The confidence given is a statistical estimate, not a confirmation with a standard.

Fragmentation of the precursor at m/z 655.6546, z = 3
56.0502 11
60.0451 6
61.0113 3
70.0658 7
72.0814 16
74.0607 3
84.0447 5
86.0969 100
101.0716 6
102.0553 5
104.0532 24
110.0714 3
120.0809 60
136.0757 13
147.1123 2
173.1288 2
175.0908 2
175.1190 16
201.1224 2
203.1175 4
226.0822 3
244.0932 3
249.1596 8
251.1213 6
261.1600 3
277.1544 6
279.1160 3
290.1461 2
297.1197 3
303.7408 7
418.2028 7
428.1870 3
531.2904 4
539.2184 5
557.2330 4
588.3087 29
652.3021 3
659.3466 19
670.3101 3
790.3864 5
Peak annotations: 60.0451 S immonium; 84.0447 E-H2O immonium; 86.0969 L/I immonium; 101.0716 Q immonium; 102.0553 a1; 104.0532 M immonium; 120.0809 F immonium; 173.1288 SL-CO internal; 175.1190 y1; 201.1224 SL internal; 226.0822 b2-H2O; 244.0932 b2; 251.1213 FM-CO internal; 261.1600 LF internal; 279.1160 FM internal; 290.1461 y2; 297.1197 b3-H2O; 418.2028 y3; 428.1870 NANQ internal; 531.2904 y4; 539.2184 b5-H2O; 557.2330 b5; 588.3087 y5; 652.3021 b6-H2O; 659.3466 y6; 670.3101 b6; 790.3864 y7
Interpretation: ENANQIASSLFMAGLQDR (firm)
Mods: none
Molecular formula: C82H133N25O29S
Calculated monoisotopic mass: 1963.9422 Da
Bonds covered: 10 of 17
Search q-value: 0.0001
Neutral mass: 1963.942 Da

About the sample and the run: Species of origin: Fructobacillus tropaeoli. Sample conditions: strain: CRL 2034; material: cell-free extract; medium: MRSf; time: 24 h growth; extract: size-exclusion chromatography selenium peak fraction, trypsin digest. The proteins were cleaved with trypsin. The measurements used Q Exactive HF as the mass spectrometer and HCD for fragmentation.